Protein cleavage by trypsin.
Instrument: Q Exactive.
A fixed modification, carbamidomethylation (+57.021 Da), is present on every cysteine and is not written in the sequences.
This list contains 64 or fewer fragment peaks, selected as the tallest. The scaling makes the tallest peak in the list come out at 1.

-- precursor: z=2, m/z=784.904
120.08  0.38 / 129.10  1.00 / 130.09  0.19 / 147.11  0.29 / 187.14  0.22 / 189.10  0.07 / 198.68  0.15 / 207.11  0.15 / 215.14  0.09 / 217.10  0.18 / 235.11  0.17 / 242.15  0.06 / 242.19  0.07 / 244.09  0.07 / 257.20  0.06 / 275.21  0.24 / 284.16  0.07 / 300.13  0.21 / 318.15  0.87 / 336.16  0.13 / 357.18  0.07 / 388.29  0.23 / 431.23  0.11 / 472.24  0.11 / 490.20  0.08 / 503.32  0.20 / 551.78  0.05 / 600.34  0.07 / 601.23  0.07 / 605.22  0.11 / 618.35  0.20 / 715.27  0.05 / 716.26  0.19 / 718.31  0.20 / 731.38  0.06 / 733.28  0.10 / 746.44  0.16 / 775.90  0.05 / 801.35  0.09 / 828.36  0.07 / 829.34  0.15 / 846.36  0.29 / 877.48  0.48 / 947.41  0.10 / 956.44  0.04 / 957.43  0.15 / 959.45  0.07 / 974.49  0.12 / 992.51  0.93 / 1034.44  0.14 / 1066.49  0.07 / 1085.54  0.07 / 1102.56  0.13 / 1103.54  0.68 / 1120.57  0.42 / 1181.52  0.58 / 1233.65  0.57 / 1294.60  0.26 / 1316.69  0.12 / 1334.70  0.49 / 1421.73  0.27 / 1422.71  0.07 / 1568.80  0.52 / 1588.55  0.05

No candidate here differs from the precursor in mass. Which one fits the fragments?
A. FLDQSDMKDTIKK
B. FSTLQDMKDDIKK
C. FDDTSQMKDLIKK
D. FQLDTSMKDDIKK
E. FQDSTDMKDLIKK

FSTLQDMKDDIKK, choice B.

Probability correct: 0.99
Matched peaks: 129.10 = y1-18; 992.51 = y8; 318.15 = b3-18; 1103.54 = y9-17; 1181.52 = b10; 1233.65 = y10; 1568.80 = prec; 1334.70 = y11; 877.48 = y7; 1120.57 = y9; 120.08 = imm F; 147.11 = y1; 1421.73 = y12; 1294.60 = b11; 275.21 = y2; 388.29 = y3; 187.14 = int. TL-28; 503.32 = y4; 618.35 = y5; 130.09 = y1-17; 217.10 = b2-18; 235.11 = b2; 746.44 = y6; 207.11 = a2; 336.16 = b3; 1102.56 = y9-18; 1316.69 = y11-18; 472.24 = int. KDDI; 431.23 = b4-18; 215.14 = int. TL; 490.20 = int. DMKD; 357.18 = int. LQD; 242.19 = int. IK; 600.34 = y5-18; 1066.49 = b9; 244.09 = int. QD; 257.20 = y2-18; 242.15 = int. LQ; 775.90 = prec-18^2; 551.78 = y9-18^2